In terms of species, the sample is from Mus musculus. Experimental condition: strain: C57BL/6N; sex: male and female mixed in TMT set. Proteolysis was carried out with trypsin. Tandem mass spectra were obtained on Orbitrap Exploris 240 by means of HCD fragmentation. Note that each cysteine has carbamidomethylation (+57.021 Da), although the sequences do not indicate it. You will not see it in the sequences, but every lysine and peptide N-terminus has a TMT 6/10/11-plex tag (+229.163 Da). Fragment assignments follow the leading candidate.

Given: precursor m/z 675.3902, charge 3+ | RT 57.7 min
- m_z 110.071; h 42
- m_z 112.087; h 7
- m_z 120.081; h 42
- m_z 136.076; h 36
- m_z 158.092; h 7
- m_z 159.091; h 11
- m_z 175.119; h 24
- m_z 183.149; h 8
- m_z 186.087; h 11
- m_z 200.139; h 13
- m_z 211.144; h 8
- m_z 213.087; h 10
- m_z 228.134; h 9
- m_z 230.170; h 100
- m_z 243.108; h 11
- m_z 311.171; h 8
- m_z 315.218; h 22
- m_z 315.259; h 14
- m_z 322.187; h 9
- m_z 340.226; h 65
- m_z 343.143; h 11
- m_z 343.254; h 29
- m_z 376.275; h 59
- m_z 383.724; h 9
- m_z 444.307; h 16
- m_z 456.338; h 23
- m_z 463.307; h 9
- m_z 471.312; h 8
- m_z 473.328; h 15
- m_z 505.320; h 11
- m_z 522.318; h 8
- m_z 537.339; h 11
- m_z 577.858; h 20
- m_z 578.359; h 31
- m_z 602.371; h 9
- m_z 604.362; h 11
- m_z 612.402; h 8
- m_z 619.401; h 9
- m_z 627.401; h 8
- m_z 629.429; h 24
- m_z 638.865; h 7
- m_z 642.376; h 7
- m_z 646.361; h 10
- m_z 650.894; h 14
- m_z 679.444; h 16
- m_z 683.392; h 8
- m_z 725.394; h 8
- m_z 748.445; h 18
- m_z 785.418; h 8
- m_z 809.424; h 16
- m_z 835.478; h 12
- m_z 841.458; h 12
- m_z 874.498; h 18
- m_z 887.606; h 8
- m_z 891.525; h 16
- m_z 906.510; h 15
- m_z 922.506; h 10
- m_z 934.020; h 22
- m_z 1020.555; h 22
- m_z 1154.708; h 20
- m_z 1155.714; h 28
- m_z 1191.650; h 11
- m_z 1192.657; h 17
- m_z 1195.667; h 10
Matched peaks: y1 +K 376.275 | y3 +FR 679.444 | y3++ 340.226 | y5 +PD 891.525 | y9++ 638.865 | y12++ +LYE 841.458 | b1 +L 343.254 | b2 +L 456.338 | b3 +Y 619.401 | b4 +E 748.445 | b5 +S 835.478 | b6 +A 906.510 | b7 +N 1020.555 | y5-NH3 874.498 | a1 315.259 | Imm-R-NH3 112.087 | Imm-F 120.081 | Imm-Y 136.076 | tag ion 230.170
Top candidate: LLYESANIPDFRK
Confidence: 99%
Mods: only the fixed ones
Molecular formula: C88[13C]8H152N20[15N]2O25
Mass error: -1.0 ppm
Bond coverage: 10 of 12
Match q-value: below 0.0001
Residues whose order the peaks leave open: P9-D10, F11-R12